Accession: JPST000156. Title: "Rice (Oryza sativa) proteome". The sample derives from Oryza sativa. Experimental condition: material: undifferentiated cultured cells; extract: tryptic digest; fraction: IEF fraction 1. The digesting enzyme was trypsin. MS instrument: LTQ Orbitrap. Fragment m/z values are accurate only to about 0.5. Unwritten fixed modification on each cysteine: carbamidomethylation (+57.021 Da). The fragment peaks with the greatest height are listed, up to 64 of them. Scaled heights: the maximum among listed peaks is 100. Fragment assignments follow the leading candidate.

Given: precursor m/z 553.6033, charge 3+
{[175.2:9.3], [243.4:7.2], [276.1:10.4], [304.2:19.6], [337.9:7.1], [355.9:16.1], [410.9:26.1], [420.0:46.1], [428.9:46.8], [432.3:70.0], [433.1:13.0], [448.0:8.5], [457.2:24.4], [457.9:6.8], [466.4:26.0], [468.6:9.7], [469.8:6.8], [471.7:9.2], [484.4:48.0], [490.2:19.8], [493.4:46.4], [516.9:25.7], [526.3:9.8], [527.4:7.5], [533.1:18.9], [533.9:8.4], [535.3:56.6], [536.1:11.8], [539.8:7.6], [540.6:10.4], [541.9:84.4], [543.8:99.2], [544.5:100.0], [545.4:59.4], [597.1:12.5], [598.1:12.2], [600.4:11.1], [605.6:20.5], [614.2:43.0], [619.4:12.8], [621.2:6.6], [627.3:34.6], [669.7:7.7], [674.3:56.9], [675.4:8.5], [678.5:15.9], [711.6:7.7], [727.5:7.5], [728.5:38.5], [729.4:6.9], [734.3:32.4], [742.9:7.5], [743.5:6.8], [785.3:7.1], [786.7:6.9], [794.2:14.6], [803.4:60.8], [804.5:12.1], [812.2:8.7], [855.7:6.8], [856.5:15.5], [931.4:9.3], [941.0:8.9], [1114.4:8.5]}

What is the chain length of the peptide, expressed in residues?
Number of residues: 14.

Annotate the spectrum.
m/z 175.2: y_1
m/z 304.2: y_2
m/z 337.9: y_5++
m/z 355.9: b_7-H2O++
m/z 420.0: b_8-H2O++
m/z 428.9: b_8++
m/z 432.3: y_3
m/z 457.2: y_7-H2O++
m/z 466.4: y_7++
m/z 484.4: b_9-H2O++
m/z 493.4: b_9++
m/z 516.9: y_8++
m/z 545.4: y_4
m/z 614.2: b_11++
m/z 627.3: b_6
m/z 674.3: y_5
m/z 675.4: y_5 M+1
m/z 678.5: b_12++
m/z 728.5: b_7 or y_12-H2O++
m/z 742.9: b_13++
m/z 803.4: y_6
m/z 804.5: y_6 M+1
m/z 856.5: b_8
m/z 931.4: y_7
m/z 1114.4: b_10

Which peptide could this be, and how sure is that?
ANRGDLTQEEIQER
Posterior probability: 99%

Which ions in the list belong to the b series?
b6, b8, b9, b10, b11, b12 and b13.

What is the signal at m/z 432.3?
The ion y_3 gives the peak at m/z 432.3; it corresponds to the last 3 residues (QER), charge 1+.

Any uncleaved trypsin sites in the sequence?
Total missed: 1 (after R3).

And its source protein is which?
STI1 domain-containing protein (OsJ_07704, B9F1C2), residues 507 to 520; number of other genes with the same peptide: 1.